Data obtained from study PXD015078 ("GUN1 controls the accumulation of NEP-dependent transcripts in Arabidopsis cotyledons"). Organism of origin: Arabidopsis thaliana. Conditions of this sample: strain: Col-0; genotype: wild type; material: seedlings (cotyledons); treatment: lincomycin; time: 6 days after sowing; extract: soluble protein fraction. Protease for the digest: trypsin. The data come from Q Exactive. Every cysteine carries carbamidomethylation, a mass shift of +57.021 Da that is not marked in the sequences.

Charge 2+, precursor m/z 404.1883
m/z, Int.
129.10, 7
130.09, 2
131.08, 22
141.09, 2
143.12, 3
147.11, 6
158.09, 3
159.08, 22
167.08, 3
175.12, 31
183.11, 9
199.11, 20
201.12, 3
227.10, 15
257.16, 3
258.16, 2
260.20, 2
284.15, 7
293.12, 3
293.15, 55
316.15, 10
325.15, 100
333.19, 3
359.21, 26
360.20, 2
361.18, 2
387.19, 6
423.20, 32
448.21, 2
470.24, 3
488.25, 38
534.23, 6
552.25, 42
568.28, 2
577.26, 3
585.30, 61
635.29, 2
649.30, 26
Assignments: 325.15 (y5++) | 585.30 (y5-CH4SO) | 293.15 (y5-CH4SO++) | 552.25 (y4) | 488.25 (y4-CH4SO) | 423.20 (y3) | 175.12 (y1) | 359.21 (y3-CH4SO) | 649.30 (y5) | 131.08 (a2) | 159.08 (b2) | 199.11 (int. PE-CO) | 227.10 (int. PE) | 316.15 (y5-H2O++) | 534.23 (y4-H2O) | 158.09 (y1-NH3) | 258.16 (y2-CH4SO)
Call: ASPETM(ox)R
Confidence: 0.95
Calculated mass: 806.3593 Da
Error: +3.5 ppm
Explained intensity: 87%
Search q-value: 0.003